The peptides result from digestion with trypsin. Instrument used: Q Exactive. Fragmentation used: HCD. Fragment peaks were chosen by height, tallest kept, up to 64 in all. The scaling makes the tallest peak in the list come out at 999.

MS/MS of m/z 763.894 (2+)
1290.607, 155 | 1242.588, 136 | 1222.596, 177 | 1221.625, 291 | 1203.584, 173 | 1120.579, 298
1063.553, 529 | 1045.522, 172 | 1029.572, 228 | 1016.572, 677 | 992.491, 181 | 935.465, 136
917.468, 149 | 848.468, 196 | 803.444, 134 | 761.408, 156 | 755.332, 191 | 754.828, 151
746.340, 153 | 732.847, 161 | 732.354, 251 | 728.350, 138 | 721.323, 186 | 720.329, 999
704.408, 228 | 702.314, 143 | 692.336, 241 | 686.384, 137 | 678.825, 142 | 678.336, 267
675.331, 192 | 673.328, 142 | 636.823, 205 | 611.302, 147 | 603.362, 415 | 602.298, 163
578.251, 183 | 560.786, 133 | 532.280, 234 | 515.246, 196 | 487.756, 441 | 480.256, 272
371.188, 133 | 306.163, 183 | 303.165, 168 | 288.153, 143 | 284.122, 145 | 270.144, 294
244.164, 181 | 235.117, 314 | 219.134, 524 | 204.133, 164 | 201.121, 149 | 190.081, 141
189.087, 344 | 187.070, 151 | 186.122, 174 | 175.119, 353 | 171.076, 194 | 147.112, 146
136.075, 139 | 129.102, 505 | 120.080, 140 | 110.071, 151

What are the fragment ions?
y2 219.134 | y3 306.163 | b2 235.117 | b6 603.362 | b7 704.408 | b9 848.468 | b12 1063.553 | b12++ 532.280 | b13 1120.579 | b13++ 560.786 | b14 1221.625 | y2-H2O 201.121 | y3-H2O 288.153 | b11-H2O++ 487.756 | imm. H 110.071

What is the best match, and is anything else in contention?
HPVVAVTGSSGAGTSTV
Estimated probability: 99%